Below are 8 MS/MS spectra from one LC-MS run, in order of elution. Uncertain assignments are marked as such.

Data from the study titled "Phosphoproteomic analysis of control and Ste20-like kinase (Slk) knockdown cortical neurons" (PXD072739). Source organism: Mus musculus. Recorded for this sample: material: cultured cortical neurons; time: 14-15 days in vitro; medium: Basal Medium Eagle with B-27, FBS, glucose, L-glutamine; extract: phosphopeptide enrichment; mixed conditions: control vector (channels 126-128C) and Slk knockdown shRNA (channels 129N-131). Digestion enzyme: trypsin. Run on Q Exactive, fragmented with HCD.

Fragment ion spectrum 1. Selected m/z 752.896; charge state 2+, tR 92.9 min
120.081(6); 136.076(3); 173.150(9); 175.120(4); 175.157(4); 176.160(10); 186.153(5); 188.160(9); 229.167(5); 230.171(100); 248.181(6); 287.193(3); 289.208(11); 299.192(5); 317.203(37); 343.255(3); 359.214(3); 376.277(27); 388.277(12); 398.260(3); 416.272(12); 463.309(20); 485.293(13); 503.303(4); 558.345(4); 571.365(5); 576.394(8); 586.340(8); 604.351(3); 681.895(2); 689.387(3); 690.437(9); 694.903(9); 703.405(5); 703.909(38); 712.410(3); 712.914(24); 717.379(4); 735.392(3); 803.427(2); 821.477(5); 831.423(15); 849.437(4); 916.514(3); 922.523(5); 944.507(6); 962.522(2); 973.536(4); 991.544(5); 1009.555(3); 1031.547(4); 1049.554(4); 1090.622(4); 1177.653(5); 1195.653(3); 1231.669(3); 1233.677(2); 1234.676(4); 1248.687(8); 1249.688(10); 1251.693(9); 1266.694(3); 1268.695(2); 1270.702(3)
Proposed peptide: [TMT6plex]-SVS[Phospho]TMNLSK[TMT6plex] (prob. 0.80) / [TMT6plex]-SVST[Phospho]MNLSK[TMT6plex] (prob. 0.15)
What each peak is (top candidate): 230.171 -> cleaved tag; 703.909 -> prec-H3PO4++; 317.203 -> b1+; 376.277 -> y1+; 463.309 -> y2+; 831.423 -> b6-H3PO4+; 485.293 -> b3-H3PO4+; 416.272 -> b2+; 388.277 -> a2+; 289.208 -> a1+; 690.437 -> y4+; 586.340 -> b4-H3PO4+; 576.394 -> y3+; 944.507 -> b7-H3PO4+; 991.544 -> y7-H3PO4+; 922.523 -> y6+; 821.477 -> y5+; 717.379 -> b5-H3PO4+; 1090.622 -> y8-H3PO4+; 1031.547 -> b8-H3PO4+; 398.260 -> b2-H2O+

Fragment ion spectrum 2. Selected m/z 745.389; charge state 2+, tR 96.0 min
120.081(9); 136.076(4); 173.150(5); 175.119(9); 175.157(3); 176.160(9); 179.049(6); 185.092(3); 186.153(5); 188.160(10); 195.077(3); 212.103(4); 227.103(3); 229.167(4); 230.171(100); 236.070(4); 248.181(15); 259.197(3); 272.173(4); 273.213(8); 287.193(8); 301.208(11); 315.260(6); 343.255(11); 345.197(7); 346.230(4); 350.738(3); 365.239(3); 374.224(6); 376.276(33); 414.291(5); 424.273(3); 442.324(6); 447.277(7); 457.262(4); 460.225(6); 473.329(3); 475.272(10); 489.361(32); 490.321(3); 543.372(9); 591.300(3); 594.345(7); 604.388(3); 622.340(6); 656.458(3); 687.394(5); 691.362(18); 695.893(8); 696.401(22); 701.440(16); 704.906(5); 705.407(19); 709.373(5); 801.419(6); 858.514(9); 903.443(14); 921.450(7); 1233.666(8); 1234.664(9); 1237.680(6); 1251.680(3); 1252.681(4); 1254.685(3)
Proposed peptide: [TMT6plex]-GSTFS[Phospho]PDLK[TMT6plex] (prob. 0.99)
What each peak is: 230.171 -> cleaved tag; 376.276 -> y1+; 489.361 -> y2+; 696.401 -> prec-H3PO4++; 691.362 -> b5-H3PO4+; 701.440 -> y4+; 903.443 -> b7-H3PO4+; 475.272 -> b3+; 120.081 -> imm(F); 287.193 -> b1+; 594.345 -> a4+; 447.277 -> a3+; 622.340 -> b4+; 374.224 -> b2+; 346.230 -> a2+; 457.262 -> b3-H2O+; 259.197 -> a1+; 604.388 -> y3+

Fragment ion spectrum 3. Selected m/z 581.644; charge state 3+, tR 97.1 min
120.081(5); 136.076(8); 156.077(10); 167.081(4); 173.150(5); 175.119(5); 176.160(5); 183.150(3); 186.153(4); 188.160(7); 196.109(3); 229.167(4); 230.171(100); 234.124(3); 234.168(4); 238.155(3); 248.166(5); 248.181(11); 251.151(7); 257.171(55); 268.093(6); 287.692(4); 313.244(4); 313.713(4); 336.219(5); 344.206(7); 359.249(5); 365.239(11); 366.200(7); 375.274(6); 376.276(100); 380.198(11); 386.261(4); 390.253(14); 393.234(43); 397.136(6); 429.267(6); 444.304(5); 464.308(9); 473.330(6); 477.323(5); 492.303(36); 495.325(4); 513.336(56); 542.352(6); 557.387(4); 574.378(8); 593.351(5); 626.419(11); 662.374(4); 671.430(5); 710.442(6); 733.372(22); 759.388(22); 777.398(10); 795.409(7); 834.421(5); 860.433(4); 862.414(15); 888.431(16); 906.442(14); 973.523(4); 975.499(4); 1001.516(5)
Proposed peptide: [TMT6plex]-YVTS[Phospho]DELLHK[TMT6plex] (prob. 0.98)
What each peak is: 230.171 -> cleaved tag; 376.276 -> y1+; 513.336 -> y2+; 257.171 -> y2++; 393.234 -> b1+; 492.303 -> b2+; 906.442 -> b6-H3PO4+; 365.239 -> a1+; 626.419 -> y3+; 777.398 -> b5-H3PO4+; 464.308 -> a2+; 136.076 -> imm(Y); 251.151 -> int LH; 593.351 -> b3+; 359.249 -> y1-NH3+; 313.713 -> y3++; 662.374 -> b4-H3PO4+; 495.325 -> y2-H2O+

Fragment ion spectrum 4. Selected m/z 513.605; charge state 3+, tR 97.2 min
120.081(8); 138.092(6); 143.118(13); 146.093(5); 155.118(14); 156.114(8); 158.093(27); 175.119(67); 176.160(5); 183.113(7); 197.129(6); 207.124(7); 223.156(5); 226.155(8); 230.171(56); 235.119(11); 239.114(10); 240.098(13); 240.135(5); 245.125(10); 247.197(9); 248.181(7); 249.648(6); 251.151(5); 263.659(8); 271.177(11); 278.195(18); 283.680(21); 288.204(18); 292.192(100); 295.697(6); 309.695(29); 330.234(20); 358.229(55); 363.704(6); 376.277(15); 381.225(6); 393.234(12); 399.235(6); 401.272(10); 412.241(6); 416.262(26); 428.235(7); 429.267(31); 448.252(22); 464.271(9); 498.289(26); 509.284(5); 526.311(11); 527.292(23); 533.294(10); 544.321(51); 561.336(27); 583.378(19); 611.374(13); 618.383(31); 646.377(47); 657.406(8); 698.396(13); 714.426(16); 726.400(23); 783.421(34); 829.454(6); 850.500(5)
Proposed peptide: [TMT6plex]-YAS[Phospho]LPHISVSR (prob. 0.99)
What each peak is: 175.119 -> y1+; 230.171 -> cleaved tag; 646.377 -> b4-H3PO4+; 158.093 -> y1-NH3+; 561.336 -> y5+; 448.252 -> y4+; 698.396 -> y6+; 393.234 -> b1+; 533.294 -> b3-H3PO4+; 245.125 -> y2-NH3+; 464.271 -> b2+
Another precursor seems to contribute: [TMT6plex]-QAS[Phospho]LDGLQQLR (3+), giving 288.204 -> y2+; 416.262 -> y3+; 429.267 -> b2+; 544.321 -> y4+; 657.406 -> y5+; 714.426 -> y6+; 829.454 -> y7+

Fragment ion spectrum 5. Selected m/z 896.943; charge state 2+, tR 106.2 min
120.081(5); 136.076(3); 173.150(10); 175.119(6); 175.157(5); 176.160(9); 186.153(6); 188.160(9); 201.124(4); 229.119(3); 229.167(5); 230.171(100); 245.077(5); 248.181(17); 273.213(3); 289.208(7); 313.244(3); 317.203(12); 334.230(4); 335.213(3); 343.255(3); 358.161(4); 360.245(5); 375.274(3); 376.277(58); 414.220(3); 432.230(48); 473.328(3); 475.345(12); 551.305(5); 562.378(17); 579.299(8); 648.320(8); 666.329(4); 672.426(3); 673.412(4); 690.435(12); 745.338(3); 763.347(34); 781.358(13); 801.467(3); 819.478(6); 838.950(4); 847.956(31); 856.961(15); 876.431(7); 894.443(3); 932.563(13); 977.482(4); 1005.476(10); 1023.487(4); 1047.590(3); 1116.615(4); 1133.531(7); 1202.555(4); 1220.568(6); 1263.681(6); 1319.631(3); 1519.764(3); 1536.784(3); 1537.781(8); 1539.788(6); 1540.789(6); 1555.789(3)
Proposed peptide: [TMT6plex]-SDFS[Phospho]DLEQSVK[TMT6plex] (prob. 0.99)
What each peak is: 230.171 -> cleaved tag; 376.277 -> y1+; 432.230 -> b2+; 763.347 -> b5-H3PO4+; 847.956 -> prec-H3PO4++; 562.378 -> y3+; 932.563 -> y6+; 475.345 -> y2+; 317.203 -> b1+; 690.435 -> y4+; 1005.476 -> b7-H3PO4+; 648.320 -> b4-H3PO4+; 579.299 -> b3+; 876.431 -> b6-H3PO4+; 289.208 -> a1+; 1133.531 -> b8-H3PO4+; 1220.568 -> b9-H3PO4+; 819.478 -> y5+; 1263.681 -> y9-H3PO4+; 120.081 -> imm(F); 551.305 -> a3+; 673.412 -> y4-NH3+; 358.161 -> int DLE; 201.124 -> int DL-CO; 1116.615 -> y8-H3PO4+; 672.426 -> y4-H2O+; 1319.631 -> b10-H3PO4+; 414.220 -> b2-H2O+; 801.467 -> y5-H2O+; 1047.590 -> y7+; 229.119 -> int DL

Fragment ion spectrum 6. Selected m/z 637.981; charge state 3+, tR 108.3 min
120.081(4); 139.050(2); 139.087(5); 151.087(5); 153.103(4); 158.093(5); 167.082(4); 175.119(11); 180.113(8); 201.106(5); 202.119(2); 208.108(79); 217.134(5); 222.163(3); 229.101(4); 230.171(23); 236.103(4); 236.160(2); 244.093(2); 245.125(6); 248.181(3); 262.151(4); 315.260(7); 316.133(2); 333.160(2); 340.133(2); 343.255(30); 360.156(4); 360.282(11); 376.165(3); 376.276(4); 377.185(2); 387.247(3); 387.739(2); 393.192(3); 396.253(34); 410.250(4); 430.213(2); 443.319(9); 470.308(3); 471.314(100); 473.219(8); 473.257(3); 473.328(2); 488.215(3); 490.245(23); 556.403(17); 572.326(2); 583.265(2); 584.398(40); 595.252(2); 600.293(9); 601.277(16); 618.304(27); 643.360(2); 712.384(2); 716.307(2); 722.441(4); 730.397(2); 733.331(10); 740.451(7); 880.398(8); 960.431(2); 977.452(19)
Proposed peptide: [TMT6plex]-LQISS[Phospho]PPFDQPMSR (prob. 0.85) / [TMT6plex]-LQIS[Phospho]SPPFDQPMSR (prob. 0.10)
What each peak is (top candidate): 471.314 -> b2+; 584.398 -> b3+; 343.255 -> b1+; 618.304 -> y5+; 230.171 -> cleaved tag; 490.245 -> y4+; 977.452 -> y8+; 556.403 -> a3+; 601.277 -> y5-NH3+; 175.119 -> y1+; 733.331 -> y6+; 600.293 -> y5-H2O+; 443.319 -> a2+; 473.219 -> y4-NH3+; 880.398 -> y7+; 740.451 -> b5-H3PO4+; 315.260 -> a1+; 245.125 -> y2-NH3+; 201.106 -> int PM-CO; 158.093 -> y1-NH3+; 262.151 -> y2+; 360.156 -> int PFD; 120.081 -> imm(F); 229.101 -> int PM; 393.192 -> y3+; 488.215 -> int PFDQ; 376.165 -> y3-NH3+; 316.133 -> int PMS; 244.093 -> int DQ; 960.431 -> y8-NH3+; 716.307 -> y6-NH3+

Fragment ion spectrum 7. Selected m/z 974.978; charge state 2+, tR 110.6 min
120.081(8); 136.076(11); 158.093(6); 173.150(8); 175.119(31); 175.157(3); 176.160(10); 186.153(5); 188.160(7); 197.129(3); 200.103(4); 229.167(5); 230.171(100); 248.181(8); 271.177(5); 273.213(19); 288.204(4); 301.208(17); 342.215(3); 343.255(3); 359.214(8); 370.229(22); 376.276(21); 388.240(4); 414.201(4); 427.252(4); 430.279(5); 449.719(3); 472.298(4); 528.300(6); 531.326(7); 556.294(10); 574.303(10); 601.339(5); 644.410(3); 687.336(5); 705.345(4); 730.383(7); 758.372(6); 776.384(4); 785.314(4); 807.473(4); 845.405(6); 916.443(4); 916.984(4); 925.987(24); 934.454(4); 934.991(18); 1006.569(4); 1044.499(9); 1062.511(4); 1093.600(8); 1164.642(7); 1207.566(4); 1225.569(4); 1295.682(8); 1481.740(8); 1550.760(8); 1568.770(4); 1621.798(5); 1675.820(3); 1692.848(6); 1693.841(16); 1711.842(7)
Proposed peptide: [TMT6plex]-AS[Phospho]GEMASAQYITAALR (prob. 0.99)
What each peak is: 230.171 -> cleaved tag; 175.119 -> y1+; 925.987 -> prec-H3PO4++; 370.229 -> b2-H3PO4+; 273.213 -> a1+; 301.208 -> b1+; 136.076 -> imm(Y); 556.294 -> b4-H3PO4+; 1044.499 -> b9-H3PO4+; 1093.600 -> y10+; 1295.682 -> y12+; 1481.740 -> y14+; 1550.760 -> y15-H3PO4+; 531.326 -> y5+; 1164.642 -> y11+; 758.372 -> b6-H3PO4+; 845.405 -> b7-H3PO4+; 158.093 -> y1-NH3+; 430.279 -> y4+; 687.336 -> b5-H3PO4+; 271.177 -> y2-NH3+; 427.252 -> b3-H3PO4+; 916.443 -> b8-H3PO4+; 1006.569 -> y9+; 288.204 -> y2+; 200.103 -> int AQ; 785.314 -> b5+; 807.473 -> y7+; 1207.566 -> b10-H3PO4+; 644.410 -> y6+; 342.215 -> y3-NH3+

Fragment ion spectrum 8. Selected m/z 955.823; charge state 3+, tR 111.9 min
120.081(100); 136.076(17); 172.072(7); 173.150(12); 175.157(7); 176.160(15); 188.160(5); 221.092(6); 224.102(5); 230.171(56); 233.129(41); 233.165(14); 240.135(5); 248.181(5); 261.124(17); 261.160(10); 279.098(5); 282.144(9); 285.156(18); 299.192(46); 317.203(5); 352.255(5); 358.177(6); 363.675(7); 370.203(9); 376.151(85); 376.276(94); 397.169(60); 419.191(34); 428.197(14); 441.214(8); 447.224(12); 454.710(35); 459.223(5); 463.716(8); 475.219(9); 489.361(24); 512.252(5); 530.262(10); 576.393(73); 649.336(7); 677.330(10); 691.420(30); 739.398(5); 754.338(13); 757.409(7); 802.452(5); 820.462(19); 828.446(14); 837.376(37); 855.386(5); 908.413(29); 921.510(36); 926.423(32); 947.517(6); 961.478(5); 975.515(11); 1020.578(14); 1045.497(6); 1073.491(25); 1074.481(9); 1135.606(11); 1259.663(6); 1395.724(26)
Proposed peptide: [TMT6plex]-S[Phospho]PPYTAFLGNLPYDVTEDSIK[TMT6plex] (prob. 0.99)
What each peak is: 120.081 -> imm(F); 376.276 -> y1+; 376.151 -> int PYD; 576.393 -> y3+; 397.169 -> b1+; 230.171 -> cleaved tag; 233.129 -> int PY-CO; 837.376 -> b5-H2O+; 921.510 -> y6+; 926.423 -> b6+; 691.420 -> y4+; 908.413 -> b6-H2O+; 1395.724 -> y10+; 1073.491 -> b7+; 489.361 -> y2+; 820.462 -> y5+; 285.156 -> int LGN; 136.076 -> imm(Y); 261.124 -> int PY; 233.165 -> int FL-CO; 828.446 -> b6-H3PO4+; 1020.578 -> y7+; 754.338 -> b4+; 1135.606 -> y8+; 975.515 -> b7-H3PO4+; 677.330 -> int PPYTAF; 261.160 -> int FL; 530.262 -> int PPYTA; 475.219 -> int PYDV; 172.072 -> int GN; 757.409 -> b5-H3PO4+; 1045.497 -> a7+; 1259.663 -> b10-H3PO4+; 358.177 -> int PPY; 279.098 -> int YD; 855.386 -> b5+; 802.452 -> y5-H2O+; 459.223 -> int PPYT